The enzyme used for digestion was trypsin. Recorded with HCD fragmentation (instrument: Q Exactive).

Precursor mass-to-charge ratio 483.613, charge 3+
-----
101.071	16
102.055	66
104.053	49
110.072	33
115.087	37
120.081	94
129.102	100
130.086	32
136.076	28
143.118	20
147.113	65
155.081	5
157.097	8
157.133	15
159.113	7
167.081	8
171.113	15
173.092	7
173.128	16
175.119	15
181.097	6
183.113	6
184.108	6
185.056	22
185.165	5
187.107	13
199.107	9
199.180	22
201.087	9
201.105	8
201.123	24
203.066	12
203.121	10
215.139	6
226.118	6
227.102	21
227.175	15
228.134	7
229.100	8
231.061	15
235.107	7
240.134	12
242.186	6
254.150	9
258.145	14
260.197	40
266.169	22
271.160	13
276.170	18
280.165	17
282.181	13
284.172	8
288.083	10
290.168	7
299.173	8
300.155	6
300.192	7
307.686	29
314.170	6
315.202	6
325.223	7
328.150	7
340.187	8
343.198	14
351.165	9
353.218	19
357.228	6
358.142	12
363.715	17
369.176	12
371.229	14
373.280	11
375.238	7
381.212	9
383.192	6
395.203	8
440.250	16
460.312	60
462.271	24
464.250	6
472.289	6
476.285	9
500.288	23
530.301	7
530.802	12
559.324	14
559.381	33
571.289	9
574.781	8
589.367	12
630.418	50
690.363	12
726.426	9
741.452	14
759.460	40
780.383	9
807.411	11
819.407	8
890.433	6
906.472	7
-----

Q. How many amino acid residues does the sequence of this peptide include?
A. Number of residues: 13.

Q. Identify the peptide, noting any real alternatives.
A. FKVSPMEAVSLIK, probability 0.99

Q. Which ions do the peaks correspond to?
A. E immonium 102.06, M immonium 104.05, F immonium 120.08, y1-H2O 129.10, y1-NH3 130.09, y1 147.11, int(AVS-H2O) 240.13, y2-H2O 242.19, int(AVS) 258.15, y2 260.20, b5-H2O++ 271.16, b2 276.17, b5++ 280.17, int(VSL-H2O) 282.18, int(EAV) 300.16, int(VSL) 300.19, int(KVS) 315.20, b3-H2O 357.23, int(PME) 358.14, y7-H2O++ 371.23, y3 373.28, b3 375.24, y4 460.31, b4 462.27, b5 559.32, y5 559.38, y6 630.42, b6 690.36, y7-H2O 741.45, y7 759.46, b7 819.41

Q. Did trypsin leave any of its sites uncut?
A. Yes, 1; the enzyme did not cut after K2.

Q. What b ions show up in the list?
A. b2, b3, b4, b5, b6 and b7.

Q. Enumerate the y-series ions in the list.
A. y1, y2, y3, y4, y5, y6 and y7.

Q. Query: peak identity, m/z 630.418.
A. Ion y6 is the peak at m/z 630.418: the last 6 residues (AVSLIK), charge 1+.